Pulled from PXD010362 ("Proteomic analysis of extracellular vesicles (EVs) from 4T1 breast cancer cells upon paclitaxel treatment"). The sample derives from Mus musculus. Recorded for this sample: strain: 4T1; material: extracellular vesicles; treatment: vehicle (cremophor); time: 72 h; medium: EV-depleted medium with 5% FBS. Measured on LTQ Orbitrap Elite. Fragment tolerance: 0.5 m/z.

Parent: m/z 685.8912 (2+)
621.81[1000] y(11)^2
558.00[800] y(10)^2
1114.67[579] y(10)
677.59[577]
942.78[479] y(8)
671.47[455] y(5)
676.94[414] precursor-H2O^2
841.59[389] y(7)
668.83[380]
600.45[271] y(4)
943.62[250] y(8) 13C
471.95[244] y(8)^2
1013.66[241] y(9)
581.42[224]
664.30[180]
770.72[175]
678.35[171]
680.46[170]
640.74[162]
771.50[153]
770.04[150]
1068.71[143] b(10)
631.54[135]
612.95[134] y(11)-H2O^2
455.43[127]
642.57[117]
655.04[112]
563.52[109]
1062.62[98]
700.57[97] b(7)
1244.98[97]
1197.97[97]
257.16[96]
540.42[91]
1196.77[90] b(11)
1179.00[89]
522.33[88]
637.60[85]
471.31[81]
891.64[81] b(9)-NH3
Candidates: {"KKTATAVAHC(+57.02)KR": "almost certain, 99%"}
Modifications: carbamidomethylation on C10 | Elemental formula: C57H103N21O16S | Monoisotopic mass: 1369.7612 Da | Precursor mass error: +4.8 ppm | Matched intensity: 60% | Source protein: Small ribosomal subunit protein uS9 (Rps16, P14131) | Taxon: Mus musculus | Residues the ladder does not order: A6-V7, H9-C10